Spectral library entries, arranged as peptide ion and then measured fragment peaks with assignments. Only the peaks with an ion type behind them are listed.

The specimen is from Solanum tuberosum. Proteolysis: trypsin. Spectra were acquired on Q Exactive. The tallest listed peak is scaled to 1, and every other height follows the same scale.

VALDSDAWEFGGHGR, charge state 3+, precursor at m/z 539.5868
102.06	0.126 [immonium E]
110.07	0.146 [immonium H]
120.08	0.289 [immonium F]
143.12	1.000 [a2+]
159.09	0.647 [immonium W]
171.11	0.793 [b2+]
203.07	0.167 [internal DS]
229.12	0.228 [internal LD]
232.14	0.208 [y2+]
252.11	0.040 [internal GGH]
258.13	0.102 [internal AW]
274.10	0.109 [internal SDA]
318.09	0.279 [internal DSD]
369.20	0.099 [y3+]
389.13	0.223 [internal DSDA]
426.22	0.130 [y4+]
431.18	0.071 [internal LDSD]
466.22	0.042 [y5-NH3+]
483.24	0.638 [y5+]
613.29	0.054 [y6-NH3+]
630.31	0.916 [y6+]
741.34	0.131 [y7-H2O+]
759.35	0.808 [y7+]
945.43	0.541 [y8+]
1016.47	0.205 [y9+]
1131.49	0.092 [y10+]
1218.53	0.087 [y11+]
1333.56	0.073 [y12+]
Confidence: very high

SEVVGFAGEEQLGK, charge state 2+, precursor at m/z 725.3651
102.06	0.034 [immonium E]
120.08	0.116 [immonium F]
189.09	0.228 [a2+]
201.12	0.038 [internal EV-CO]
204.13	0.110 [y2+]
217.08	1.000 [b2+]
229.12	0.031 [internal EV]
288.15	0.046 [a3+]
298.14	0.056 [b3-H2O+]
304.17	0.028 [internal VGF]
316.15	0.514 [b3+]
415.22	0.023 [b4+]
428.25	0.055 [y4-NH3+]
454.23	0.024 [b5-H2O+]
472.24	0.022 [b5+]
574.32	0.079 [y5+]
703.36	0.037 [y6+]
760.38	0.214 [y7+]
831.42	0.217 [y8+]
978.49	0.092 [y9+]
1035.51	0.357 [y10+]
1134.58	0.137 [y11+]
Confidence: very high

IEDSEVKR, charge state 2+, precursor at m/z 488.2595
102.06	0.154 [immonium E]
158.09	0.059 [y1-NH3+]
175.12	0.484 [y1+]
215.14	0.670 [a2+]
243.14	0.283 [b2+]
314.10	0.051 [internal EDS-H2O]
332.11	0.045 [internal EDS]
358.16	0.042 [b3+]
385.26	0.020 [y3-NH3+]
402.28	0.159 [y3+]
422.71	0.024 [y7-H2O++]
531.33	0.097 [y4+]
600.34	0.027 [y5-H2O+]
618.36	0.440 [y5+]
715.37	0.041 [y6-H2O+]
716.36	0.071 [y6-NH3+]
733.38	1.000 [y6+]
844.41	0.121 [y7-H2O+]
862.43	0.765 [y7+]
Confidence: very high

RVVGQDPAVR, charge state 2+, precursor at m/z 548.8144
112.09	0.042 [immonium R-NH3]
157.11	0.046 [y1-H2O+]
158.09	0.028 [y1-NH3+]
171.11	0.016 [internal AV]
175.12	0.230 [y1+]
239.15	0.028 [b2-NH3+]
256.18	0.011 [b2+]
257.16	0.044 [y2-NH3+]
268.17	0.023 [internal PAV]
328.20	0.011 [y3-NH3+]
424.27	0.013 [y4-H2O+]
425.25	0.066 [y4-NH3+]
442.28	1.000 [y4+]
523.30	0.015 [b5-NH3+]
638.32	0.118 [b6-NH3+]
655.35	0.784 [b6+]
742.39	0.018 [y7+]
795.45	0.016 [a8+]
806.42	0.012 [b8-NH3+]
823.44	0.059 [b8+]
841.45	0.030 [y8+]
894.52	0.045 [a9+]
922.51	0.032 [b9+]
940.52	0.034 [y9+]
Confidence: very high

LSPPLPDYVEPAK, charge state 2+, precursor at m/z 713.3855
102.05	0.126 [immonium E]
129.10	0.497 [y1-H2O+]
130.09	0.316 [y1-NH3+]
136.08	0.236 [immonium Y]
141.10	0.088 [internal PA-CO]
147.11	0.619 [y1+]
169.10	0.112 [internal PA]
173.13	0.158 [a2+]
201.12	0.143 [b2+]
211.14	0.273 [internal PL]
218.15	0.153 [y2+]
282.14	0.055 [internal SPP]
297.19	0.085 [y3-H2O+]
308.20	0.413 [internal PPL]
315.20	1.000 [y3+]
426.24	0.142 [y4-H2O+]
444.24	0.123 [y4+]
459.73	0.054 [y8++]
520.28	0.183 [internal PPLPD]
543.32	0.051 [y5+]
604.26	0.195 [internal PDYVE]
613.33	0.601 [y11++]
683.34	0.136 [internal PPLPDY]
706.38	0.183 [y6+]
821.40	0.060 [y7+]
883.45	0.091 [b8+]
918.46	0.993 [y8+]
1031.54	0.154 [y9+]
1128.59	0.483 [y10+]
1225.65	0.111 [y11+]
Confidence: very high

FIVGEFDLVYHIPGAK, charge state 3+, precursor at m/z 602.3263
102.06	0.082 [immonium E]
110.07	0.068 [immonium H]
120.08	1.000 [immonium F]
129.10	0.124 [y1-H2O+]
136.08	0.062 [immonium Y]
147.11	0.083 [y1+]
155.08	0.030 [internal PG]
157.10	0.121 [internal VG]
201.13	0.029 [y2-NH3+]
218.15	0.036 [y2+]
229.12	0.032 [internal DL]
233.17	0.781 [a2+]
261.16	0.210 [b2+]
263.10	0.050 [internal FD]
275.17	0.053 [y3+]
286.14	0.090 [internal VGE]
301.13	0.050 [internal YH]
334.14	0.036 [internal GEF]
354.21	0.035 [y4-H2O+]
372.22	0.600 [y4+]
376.19	0.035 [internal FDL]
400.20	0.060 [internal VYH]
414.21	0.059 [internal YHI]
449.17	0.043 [internal GEFD]
485.31	0.082 [y5+]
513.28	0.052 [internal LVYH]
622.37	0.054 [y6+]
723.37	0.029 [y13++]
785.43	0.126 [y7+]
884.50	0.069 [y8+]
997.58	0.032 [y9+]
1112.61	0.034 [y10+]
Confidence: very high